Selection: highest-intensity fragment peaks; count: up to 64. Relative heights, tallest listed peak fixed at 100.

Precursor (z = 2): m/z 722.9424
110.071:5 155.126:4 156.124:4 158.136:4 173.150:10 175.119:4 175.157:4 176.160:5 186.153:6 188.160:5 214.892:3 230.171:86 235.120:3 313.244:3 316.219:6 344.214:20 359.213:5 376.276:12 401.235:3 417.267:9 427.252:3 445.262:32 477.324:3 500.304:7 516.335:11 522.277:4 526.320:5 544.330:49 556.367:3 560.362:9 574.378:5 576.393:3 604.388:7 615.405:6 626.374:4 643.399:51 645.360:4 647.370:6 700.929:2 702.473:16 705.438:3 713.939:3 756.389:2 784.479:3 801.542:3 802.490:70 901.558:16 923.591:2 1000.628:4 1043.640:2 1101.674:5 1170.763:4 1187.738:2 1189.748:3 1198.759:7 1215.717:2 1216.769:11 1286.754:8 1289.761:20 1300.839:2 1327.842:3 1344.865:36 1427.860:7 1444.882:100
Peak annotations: {"230.171": "tag ion", "316.219": "a1", "344.214": "b1", "376.276": "y1", "417.267": "a2", "427.252": "b2-H2O", "445.262": "b2", "516.335": "a3", "526.320": "b3-H2O", "544.330": "b3", "604.388": "y2", "615.405": "a4", "626.374": "b4-NH3", "643.399": "b4", "705.438": "y3", "713.939": "precursor-H2O²⁺", "784.479": "y4-H2O", "802.490": "y4", "901.558": "y5", "1000.628": "y6", "1101.674": "y7", "1444.882": "precursor"}
ID: (+229.16)-NTVVPTK(+100.02)K(+229.16)
Probability: 90%
Modified residues: a TMT 6/10/11-plex tag on the N-terminus, succinylation on K7 and a TMT 6/10/11-plex tag on K8; Molecular formula: C59[13C]8H115N13[15N]2O19; Theoretical neutral mass: 1443.8703 Da; Share of listed intensity explained: 67%; Bond coverage: 7 of 7; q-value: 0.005; Observed mass: 1443.870 Da; Order not shown by the fragments: none

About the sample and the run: The biological material was derived from Homo sapiens. Conditions of this sample: strain: iPSC line with NKX2-1 GFP and SFTPC tdTomato reporters; material: iPSC-derived alveolar epithelial type 2 cells; genotype: doxycycline-inducible KRAS G12D in AAVS1; extract: whole proteome; tmt mix: doxycycline vs vehicle. The proteins were cleaved with trypsin. The measurements were made on Q Exactive HF-X. Peaks come from MaxQuant's processed lists, in which most multiply charged fragments are given as 1+.